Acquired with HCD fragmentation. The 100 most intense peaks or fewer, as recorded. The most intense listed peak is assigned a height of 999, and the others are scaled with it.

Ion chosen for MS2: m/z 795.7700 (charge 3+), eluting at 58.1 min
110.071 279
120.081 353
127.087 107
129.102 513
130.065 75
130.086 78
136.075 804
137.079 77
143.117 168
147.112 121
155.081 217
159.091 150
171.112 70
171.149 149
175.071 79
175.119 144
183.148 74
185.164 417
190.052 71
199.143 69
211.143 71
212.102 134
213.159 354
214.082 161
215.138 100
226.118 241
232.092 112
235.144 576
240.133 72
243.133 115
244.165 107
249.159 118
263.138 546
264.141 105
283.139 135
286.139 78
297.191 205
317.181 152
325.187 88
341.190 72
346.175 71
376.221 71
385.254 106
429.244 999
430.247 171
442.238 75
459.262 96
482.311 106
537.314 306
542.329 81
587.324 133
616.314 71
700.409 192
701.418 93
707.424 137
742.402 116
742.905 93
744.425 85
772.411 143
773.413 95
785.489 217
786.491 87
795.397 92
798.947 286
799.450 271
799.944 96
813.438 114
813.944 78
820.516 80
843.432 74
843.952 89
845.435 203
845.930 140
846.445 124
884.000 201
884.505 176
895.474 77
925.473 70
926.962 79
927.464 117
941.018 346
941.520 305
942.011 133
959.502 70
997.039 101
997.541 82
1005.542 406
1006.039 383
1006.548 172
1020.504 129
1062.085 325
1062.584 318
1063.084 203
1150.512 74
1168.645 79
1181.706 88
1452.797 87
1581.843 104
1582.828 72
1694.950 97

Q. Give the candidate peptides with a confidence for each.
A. VYIENGIIQQVGRELMIPGGAK
Est. probability: 99%

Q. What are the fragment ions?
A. 429.244 (y5); 136.075 (imm(Y)); 235.144 (a2); 263.138 (b2); 129.102 (y1-H2O); 1005.542 (y19^2+); 1006.039 (y19^2+ iso1); 941.018 (y18^2+); 1062.085 (y20^2+); 1062.584 (y20^2+ iso1); 941.520 (y18^2+ iso1); 798.947 (y15^2+); 799.450 (y15^2+ iso1); 1063.084 (y20^2+ iso2); 884.000 (y17^2+); 884.505 (y17^2+ iso1); 1006.548 (y19^2+ iso2); 430.247 (y5 iso1); 283.139 (int. PGGA); 212.102 (int. PGG); 147.112 (y1); 742.402 (y14^2+); 264.141 (b2 iso1); 1581.843 (b14-H2O); 742.905 (y14^2+ iso1); 325.187 (int. IPGG); 1452.797 (b13-H2O); 542.329 (y6); 130.086 (y1-NH3); 137.079 (imm(Y) iso1); 442.238 (int. VGRE); 376.221 (b3)

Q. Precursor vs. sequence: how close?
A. The mass error is -0.2 ppm, as the calculated m/z is 795.7701.